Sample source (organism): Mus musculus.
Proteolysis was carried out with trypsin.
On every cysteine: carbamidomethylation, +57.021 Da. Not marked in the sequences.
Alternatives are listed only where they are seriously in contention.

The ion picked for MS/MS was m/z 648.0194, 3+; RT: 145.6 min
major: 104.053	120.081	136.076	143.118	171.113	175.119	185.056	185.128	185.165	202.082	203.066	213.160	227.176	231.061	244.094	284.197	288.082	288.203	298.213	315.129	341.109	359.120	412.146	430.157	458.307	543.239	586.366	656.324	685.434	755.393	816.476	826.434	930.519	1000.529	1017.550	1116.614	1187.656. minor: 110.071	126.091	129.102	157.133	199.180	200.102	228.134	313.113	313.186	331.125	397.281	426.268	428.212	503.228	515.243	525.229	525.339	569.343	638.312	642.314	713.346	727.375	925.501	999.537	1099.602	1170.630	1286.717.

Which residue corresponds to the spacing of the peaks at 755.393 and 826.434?
The gap is 71.041, which matches alanine (A), residue mass 71.037.

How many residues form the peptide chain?
18 amino acid residues.

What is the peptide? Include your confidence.
DDGAAILVAVSNMVQK(ac)IR (0.90)

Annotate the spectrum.
y1 (175.119) | y2 (288.203) | y3 (458.307) | y4 (586.366) | y5 (685.434) | y6 (816.476) | y7 (930.519) | y8 (1017.550) | y9 (1116.614) | y10 (1187.656) | y11 (1286.717) | b2 (231.061) | b3 (288.082) | b4 (359.120) | b5 (430.157) | b6 (543.239) | b7 (656.324) | b8 (755.393) | b9 (826.434) | b10 (925.501) | y4-NH3 (569.343) | y8-H2O (999.537) | y8-NH3 (1000.529) | y9-NH3 (1099.602) | y10-NH3 (1170.630) | b4-H2O (341.109) | b5-H2O (412.146) | b6-H2O (525.229) | b7-H2O (638.312) | a2 (203.066) | a4 (331.125) | a6 (515.243) | AI-CO internal (157.133) | VA internal (171.113) | AI internal (185.128) | LV-CO internal (185.165) | IL-CO internal (199.180) | GAA internal (200.102) | SN internal (202.082) | LV internal (213.160) | IL internal (227.176) | VQ internal (228.134) | DGA internal (244.094) | K(ac)I internal (284.197) | AIL internal (298.213) | GAAI internal (313.186) | DGAA internal (315.129) | AILV internal (397.281) | M immonium (104.053) | K(ac)-NH3 immonium (126.091) | K(ac) immonium (143.118)

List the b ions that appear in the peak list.
b2, b3, b4, b5, b6, b7, b8, b9 and b10.